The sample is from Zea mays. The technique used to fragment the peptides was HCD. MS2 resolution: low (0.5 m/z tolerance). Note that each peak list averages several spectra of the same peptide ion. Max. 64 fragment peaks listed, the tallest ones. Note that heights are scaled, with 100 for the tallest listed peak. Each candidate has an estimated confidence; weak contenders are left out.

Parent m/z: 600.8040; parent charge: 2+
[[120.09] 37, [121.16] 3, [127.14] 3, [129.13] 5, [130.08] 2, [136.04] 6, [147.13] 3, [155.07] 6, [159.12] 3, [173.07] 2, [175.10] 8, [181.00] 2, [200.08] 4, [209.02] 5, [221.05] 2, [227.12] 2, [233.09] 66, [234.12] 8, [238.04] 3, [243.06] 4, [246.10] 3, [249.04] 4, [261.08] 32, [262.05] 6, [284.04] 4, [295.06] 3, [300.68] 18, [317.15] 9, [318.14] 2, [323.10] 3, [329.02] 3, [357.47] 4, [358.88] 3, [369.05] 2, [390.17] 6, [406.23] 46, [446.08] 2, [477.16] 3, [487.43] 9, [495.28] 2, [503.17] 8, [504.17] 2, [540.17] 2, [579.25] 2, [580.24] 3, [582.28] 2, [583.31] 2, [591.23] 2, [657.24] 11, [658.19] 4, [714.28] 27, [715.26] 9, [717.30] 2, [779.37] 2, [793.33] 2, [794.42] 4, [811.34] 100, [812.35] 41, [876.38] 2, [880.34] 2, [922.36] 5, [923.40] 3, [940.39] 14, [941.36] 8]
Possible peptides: {"FLEPGGPGEAAR": 0.99}
Share of listed intensity explained: 72% | Order not fixed by the main ion series: F1-L2
Annotated peaks: 175.10 is y1, 233.09 is a2, 243.06 is b2-H2O, 246.10 is y2, 261.08 is b2, 300.68 is y6^2+, 317.15 is y3, 390.17 is b3, 406.23 is y9^2+, 446.08 is y4, 503.17 is y5, 504.17 is y5 M+1, 582.28 is y6-H2O, 657.24 is y7, 658.19 is y7 M+1, 714.28 is y8, 715.26 is y8 M+1, 793.33 is y9-H2O, 811.34 is y9, 812.35 is y9 M+1, 922.36 is y10-H2O, 940.39 is y10, 941.36 is y10 M+1